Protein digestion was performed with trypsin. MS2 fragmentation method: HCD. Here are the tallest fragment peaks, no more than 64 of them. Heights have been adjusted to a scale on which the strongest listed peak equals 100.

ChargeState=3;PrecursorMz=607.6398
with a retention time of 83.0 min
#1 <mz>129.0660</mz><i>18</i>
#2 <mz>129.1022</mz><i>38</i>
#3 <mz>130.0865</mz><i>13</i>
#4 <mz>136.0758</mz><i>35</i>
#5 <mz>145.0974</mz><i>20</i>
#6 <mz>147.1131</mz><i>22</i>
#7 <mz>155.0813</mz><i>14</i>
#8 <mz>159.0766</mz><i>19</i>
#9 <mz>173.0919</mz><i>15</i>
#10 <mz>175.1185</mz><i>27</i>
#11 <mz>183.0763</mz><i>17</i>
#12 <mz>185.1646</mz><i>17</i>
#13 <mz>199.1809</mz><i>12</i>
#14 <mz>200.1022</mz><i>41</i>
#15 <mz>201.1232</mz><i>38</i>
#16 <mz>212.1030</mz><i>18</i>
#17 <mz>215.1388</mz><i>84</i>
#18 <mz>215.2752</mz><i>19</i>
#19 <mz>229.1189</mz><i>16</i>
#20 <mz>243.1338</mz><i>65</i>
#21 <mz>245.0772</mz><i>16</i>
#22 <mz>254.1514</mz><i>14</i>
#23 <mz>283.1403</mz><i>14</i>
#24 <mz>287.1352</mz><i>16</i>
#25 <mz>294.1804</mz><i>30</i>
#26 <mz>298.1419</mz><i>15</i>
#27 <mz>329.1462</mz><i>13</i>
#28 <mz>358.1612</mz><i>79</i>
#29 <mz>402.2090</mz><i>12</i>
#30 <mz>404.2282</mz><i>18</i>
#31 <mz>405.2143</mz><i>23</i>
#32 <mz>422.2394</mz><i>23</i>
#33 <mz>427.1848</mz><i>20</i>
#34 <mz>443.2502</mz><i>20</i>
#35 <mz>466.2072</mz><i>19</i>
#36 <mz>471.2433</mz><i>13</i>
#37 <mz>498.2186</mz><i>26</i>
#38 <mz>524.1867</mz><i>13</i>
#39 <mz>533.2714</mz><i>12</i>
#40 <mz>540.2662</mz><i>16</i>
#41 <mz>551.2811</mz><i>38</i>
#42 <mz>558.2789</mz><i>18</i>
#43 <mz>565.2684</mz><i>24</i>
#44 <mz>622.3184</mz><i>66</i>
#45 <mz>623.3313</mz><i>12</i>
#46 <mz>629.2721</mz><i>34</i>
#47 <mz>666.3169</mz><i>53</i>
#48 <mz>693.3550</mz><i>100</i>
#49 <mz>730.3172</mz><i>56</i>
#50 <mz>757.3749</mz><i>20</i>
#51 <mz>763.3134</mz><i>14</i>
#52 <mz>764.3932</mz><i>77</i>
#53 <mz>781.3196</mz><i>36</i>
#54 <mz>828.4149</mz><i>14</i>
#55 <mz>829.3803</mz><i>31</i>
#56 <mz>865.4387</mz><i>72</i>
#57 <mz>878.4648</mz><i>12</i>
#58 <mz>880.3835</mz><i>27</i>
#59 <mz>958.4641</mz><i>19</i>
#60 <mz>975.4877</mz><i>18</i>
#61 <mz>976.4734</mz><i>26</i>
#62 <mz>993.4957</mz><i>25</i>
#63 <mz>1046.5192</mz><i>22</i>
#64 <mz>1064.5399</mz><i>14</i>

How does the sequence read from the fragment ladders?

The precursor, m/z 607.6398 with charge state 3+, has neutral mass 1819.898 Da.

Reading from the C-terminal end, the y series starts at water plus a proton (19.018):
y1 147.1131: +128.0953 = K
y2 294.1804: +147.0673 = F
y3 422.2394: +128.0590 = Q
y4 551.2811: +129.0417 = E
y5 622.3184: +71.0373 = A
y6 693.3550: +71.0366 = A
y7 764.3932: +71.0382 = A
y8 865.4387: +101.0455 = T
y9 993.4957: +128.0570 = Q
y10 1064.5399: +71.0442 = A
Last y ion to MH+: 756.36 = an unassigned stretch

b series, N-terminal residue first, counted from a proton (1.007):
b2 243.1338: +242.1265 = a gap, perhaps E + L/I, or K + N
b3 358.1612: +115.0274 = D
b4 471.2433: +113.0821 = L/I
b5 558.2789: +87.0356 = S
b7 757.3749: +199.0960 = a gap, perhaps A + Q
b8 828.4149: +71.0400 = A

Result: (242.1265 Da)DLS(199.0960 Da)AQTAAAEQFK, incomplete where a mass is shown. L stands for leucine or isoleucine, which have the same mass.

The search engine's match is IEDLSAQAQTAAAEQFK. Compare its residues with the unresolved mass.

242.1265 = IE (calculated 242.127)
199.0960 = AQ (calculated 199.096)
Peptide mass: 1819.895 Da (calculated).

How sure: almost certain, 99%
Ions assigned: 129.1022 (y1-H2O) | 130.0865 (y1-NH3) | 145.0974 (internal-TA-CO) | 147.1131 (y1) | 155.0813 (internal-TA-H2O) | 159.0766 (internal-SA) | 173.0919 (internal-TA) | 200.1022 (internal-AQ) | 201.1232 (internal-LS) | 215.1388 (a2) | 229.1189 (internal-DL) | 243.1338 (b2) | 245.0772 (internal-ED) | 287.1352 (internal-SAQ) | 294.1804 (y2) | 329.1462 (internal-AEQ) | 358.1612 (b3) | 404.2282 (y3-H2O) | 405.2143 (y3-NH3) | 422.2394 (y3) | 443.2502 (a4) | 471.2433 (b4) | 533.2714 (y4-H2O) | 540.2662 (b5-H2O) | 551.2811 (y4) | 558.2789 (b5) | 622.3184 (y5) | 693.3550 (y6) | 757.3749 (b7) | 764.3932 (y7) | 828.4149 (b8) | 865.4387 (y8) | 975.4877 (y9-H2O) | 976.4734 (y9-NH3) | 993.4957 (y9) | 1046.5192 (y10-H2O) | 1064.5399 (y10)